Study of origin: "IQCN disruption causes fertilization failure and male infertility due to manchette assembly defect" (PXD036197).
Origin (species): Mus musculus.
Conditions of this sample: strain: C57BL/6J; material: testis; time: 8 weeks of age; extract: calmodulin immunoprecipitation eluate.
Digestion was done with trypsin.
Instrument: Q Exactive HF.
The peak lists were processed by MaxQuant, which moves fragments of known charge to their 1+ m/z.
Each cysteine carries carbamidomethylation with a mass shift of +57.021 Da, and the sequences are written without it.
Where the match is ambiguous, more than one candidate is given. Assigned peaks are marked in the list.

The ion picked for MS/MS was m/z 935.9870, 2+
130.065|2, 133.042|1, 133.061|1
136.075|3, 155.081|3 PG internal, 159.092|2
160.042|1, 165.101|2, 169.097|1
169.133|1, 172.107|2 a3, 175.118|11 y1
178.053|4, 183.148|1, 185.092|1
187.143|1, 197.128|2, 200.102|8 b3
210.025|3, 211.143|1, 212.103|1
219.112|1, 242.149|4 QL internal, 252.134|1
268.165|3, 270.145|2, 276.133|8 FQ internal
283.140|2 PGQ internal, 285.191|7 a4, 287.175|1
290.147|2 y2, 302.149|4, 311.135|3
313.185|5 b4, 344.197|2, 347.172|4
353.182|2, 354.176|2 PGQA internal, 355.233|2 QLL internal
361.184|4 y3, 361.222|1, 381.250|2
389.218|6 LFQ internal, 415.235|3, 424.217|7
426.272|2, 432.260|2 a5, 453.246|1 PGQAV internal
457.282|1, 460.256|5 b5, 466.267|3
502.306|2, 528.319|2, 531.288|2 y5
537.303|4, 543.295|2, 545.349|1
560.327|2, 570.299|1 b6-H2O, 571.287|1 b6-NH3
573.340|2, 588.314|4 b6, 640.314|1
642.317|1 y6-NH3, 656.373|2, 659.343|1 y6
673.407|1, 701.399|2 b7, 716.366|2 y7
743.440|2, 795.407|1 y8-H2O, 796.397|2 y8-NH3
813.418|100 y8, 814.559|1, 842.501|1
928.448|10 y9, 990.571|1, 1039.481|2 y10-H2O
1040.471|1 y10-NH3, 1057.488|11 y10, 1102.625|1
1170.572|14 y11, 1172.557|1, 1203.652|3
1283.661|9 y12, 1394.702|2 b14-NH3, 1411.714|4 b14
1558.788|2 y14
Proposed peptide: AGALFQLLEDPGQAVADR
Confidence in the match: near certain
Formula: C82H131N23O27
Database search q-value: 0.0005
Neutral mass: 1869.959 Da
Order taken from the database: A1-A3